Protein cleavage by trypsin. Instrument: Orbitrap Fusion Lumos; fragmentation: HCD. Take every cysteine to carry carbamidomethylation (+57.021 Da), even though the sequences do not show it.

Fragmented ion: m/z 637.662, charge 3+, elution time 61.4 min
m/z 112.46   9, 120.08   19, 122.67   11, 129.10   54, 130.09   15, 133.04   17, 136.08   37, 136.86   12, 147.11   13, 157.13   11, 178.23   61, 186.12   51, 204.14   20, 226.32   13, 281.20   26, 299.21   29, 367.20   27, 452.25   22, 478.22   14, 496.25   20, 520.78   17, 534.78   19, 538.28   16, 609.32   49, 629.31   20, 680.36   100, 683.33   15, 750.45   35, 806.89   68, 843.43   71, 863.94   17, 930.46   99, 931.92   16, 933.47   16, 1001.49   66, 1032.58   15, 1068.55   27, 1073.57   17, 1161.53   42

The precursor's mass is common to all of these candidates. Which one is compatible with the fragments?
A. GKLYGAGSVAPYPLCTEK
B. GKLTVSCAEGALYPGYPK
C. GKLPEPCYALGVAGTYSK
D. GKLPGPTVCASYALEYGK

GKLPGPTVCASYALEYGK, candidate D. b and y ion matches: 4 for A, 4 for B, 4 for C and 15 for D.

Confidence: high
Peak labels: y_6 680.36, y_8 930.46, y_7 843.43, y_15(2+) 806.89, y_9 1001.49, y_1-H2O 129.10, b_2 186.12, y_5 609.32, y_10 1161.53, imm(Y) 136.08, b_8 750.45, b_3 299.21, b_11 1068.55, y_3 367.20, b_3-H2O 281.20, int(PGPTV) 452.25, y_2 204.14, b_11(2+) 534.78, imm(C(cam)) 133.04, y_1-NH3 130.09, y_4-H2O 478.22, y_1 147.11